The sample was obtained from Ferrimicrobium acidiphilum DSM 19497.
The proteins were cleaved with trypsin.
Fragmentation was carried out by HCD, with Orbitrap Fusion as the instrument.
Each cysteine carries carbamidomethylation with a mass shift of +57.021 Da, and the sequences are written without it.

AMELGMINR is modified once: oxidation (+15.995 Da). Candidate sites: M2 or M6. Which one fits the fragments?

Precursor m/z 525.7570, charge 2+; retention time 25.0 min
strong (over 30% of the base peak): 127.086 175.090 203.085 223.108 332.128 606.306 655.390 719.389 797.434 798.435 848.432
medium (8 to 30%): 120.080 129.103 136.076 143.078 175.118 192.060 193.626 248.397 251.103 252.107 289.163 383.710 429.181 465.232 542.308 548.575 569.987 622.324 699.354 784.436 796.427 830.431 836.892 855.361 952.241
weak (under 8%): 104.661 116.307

The modification must be on M6, not on M2, to fit y5 at 606.306, y6 at 719.389 and y7 at 848.432. M6 is the site: AMELGM[Oxidation]INR.

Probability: 99%
Ions assigned: {"175.118": "y1", "289.163": "y2", "606.306": "y5", "719.389": "y6", "848.432": "y7", "203.085": "b2", "332.128": "b3", "542.308": "y5-CH4SO", "655.390": "y6-CH4SO", "784.436": "y7-CH4SO", "830.431": "y7-H2O", "175.090": "a2"}